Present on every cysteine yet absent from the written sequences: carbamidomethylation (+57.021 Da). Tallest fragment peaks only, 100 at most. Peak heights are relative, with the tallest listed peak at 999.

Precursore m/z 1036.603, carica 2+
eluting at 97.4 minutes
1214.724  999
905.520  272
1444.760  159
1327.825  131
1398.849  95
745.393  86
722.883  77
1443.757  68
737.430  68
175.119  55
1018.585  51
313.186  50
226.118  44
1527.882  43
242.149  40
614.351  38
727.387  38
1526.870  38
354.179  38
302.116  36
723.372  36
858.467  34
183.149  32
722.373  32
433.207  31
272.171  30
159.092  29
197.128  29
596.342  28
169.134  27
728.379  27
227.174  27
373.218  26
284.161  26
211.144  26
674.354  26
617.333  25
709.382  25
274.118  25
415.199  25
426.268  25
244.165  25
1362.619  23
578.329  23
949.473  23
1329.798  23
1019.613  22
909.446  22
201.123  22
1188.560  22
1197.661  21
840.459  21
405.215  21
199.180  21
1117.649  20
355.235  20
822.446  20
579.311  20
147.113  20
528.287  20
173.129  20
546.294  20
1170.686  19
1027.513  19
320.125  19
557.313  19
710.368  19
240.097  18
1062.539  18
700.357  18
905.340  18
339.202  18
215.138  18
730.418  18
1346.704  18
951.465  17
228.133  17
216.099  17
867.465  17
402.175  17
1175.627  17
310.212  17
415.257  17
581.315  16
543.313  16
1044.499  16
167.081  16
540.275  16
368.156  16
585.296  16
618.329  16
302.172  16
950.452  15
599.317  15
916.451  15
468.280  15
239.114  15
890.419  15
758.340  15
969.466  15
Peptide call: MSTLLQALPVLPAPPAVTPR
P(correct): 99%
Mods: none
Chemical formula: C95H162N24O25S
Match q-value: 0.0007
Organism: Mus musculus
Residues the ladder does not order: M1-T3, P9-V10, P12-A13, P14-V17
Peak annotations:
ion	m/z
y1 +R	175.119
y2 +P	272.171
y3 +T	373.218
y7	737.430
y9 +PA	905.520
y10 +L	1018.585
y12 +PV	1214.724
y13 +L	1327.825
y14 +A	1398.849
b3 +MST	320.125
b4 +L	433.207
b5 +L	546.294
b6 +Q	674.354
b7 +A	745.393
b8 +L	858.467
b3-H2O	302.116
b4-H2O	415.199
b5-H2O	528.287
b7-H2O	727.387
b8-H2O	840.459
a4	405.215
int. PV-CO	169.134
int. VT-CO	173.129
int. LP-CO	183.149
int. PV	197.128
int. LL-CO	199.180
int. VT	201.123
int. LP	211.144
int. TL	215.138
int. LL	227.174
int. LQ	242.149
int. STL-H2O	284.161
int. STL	302.172
int. LPV	310.212
int. LQA	313.186
int. LLQ	355.235
int. STLL	415.257
int. LLQA	426.268

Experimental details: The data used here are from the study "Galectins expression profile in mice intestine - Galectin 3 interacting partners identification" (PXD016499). Source species: Mus musculus. The sample: strain: C57BL/6; material: jejunum enterocytes. Cleavage enzyme: trypsin. Fragmentation: HCD.